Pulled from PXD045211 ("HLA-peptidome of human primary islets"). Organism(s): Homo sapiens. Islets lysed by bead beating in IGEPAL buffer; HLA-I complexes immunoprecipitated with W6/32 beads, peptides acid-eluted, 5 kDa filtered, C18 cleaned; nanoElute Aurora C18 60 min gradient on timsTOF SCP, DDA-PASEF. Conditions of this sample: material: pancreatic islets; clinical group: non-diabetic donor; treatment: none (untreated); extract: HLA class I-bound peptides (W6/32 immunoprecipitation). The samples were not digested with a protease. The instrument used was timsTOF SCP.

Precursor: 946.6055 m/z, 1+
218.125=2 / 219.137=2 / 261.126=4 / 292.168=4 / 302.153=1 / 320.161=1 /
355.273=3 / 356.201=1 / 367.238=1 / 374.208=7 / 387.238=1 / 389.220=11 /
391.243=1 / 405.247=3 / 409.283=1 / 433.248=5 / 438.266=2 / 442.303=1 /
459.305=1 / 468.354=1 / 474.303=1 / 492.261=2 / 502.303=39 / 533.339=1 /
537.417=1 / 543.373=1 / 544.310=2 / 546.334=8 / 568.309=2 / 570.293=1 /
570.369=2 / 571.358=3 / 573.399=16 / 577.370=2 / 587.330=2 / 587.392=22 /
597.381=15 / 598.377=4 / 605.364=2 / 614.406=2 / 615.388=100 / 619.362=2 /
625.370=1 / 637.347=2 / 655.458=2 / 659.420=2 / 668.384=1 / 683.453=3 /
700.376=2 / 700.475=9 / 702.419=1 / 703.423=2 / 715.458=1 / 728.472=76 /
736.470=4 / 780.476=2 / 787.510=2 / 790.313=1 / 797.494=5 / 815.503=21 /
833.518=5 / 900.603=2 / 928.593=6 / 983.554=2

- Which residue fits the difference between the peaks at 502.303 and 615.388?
  The distance between the peaks is 113.085, which fits the residue mass of leucine or isoleucine (L/I), 113.084.

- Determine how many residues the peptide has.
  It has 8 residues.

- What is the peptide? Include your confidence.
  LPYKLISL (99%)

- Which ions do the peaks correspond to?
  219.137: y2
261.126: internal PY
292.168: internal YK
355.273: internal KLI
374.208: b3
389.220: internal PYK
405.247: internal YKL
442.303: internal KLIS
474.303: a4
502.303: b4
573.399: y5
587.392: a5
597.381: b5-H2O
598.377: b5-H2O isotope
615.388: b5
700.475: a6
702.419: internal PYKLIS
728.472: b6
787.510: a7
797.494: b7-H2O
815.503: b7
833.518: y7
928.593: precursor-H2O